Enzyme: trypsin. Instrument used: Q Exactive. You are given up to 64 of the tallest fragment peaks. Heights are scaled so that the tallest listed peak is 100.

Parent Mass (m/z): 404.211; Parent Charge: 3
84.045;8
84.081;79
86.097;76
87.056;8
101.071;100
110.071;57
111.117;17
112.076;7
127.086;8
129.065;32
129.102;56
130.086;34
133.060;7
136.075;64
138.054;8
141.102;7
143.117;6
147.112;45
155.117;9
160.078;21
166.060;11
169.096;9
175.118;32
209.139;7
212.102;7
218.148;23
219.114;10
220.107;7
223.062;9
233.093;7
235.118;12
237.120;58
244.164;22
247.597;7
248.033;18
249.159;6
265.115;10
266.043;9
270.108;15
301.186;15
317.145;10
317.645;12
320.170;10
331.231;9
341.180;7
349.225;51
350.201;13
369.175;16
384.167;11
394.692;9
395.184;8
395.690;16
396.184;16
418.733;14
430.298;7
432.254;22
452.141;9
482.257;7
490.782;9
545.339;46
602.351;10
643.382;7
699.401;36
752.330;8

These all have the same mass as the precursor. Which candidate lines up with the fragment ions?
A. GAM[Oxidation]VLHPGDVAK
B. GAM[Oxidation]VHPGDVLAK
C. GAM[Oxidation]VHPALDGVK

(B)
Counting the matched b and y ions gives 4 for A, 9 for B and 6 for C.

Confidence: 0.99
Matched peaks:
84.081: Imm-K-NH3
86.097: Imm-L/I
101.071: a2
110.071: Imm-H
129.065: b2
129.102: y1-H2O
130.086: y1-NH3
147.112: y1
212.102: b3-CH4SO
218.148: y2
270.108: internal PGD
331.231: y3
350.201: y7(2+)
369.175: internal PGDV
384.167: internal M[Oxidation]VH
418.733: y8(2+)
430.298: y4
482.257: internal PGDVL
602.351: y6
699.401: y7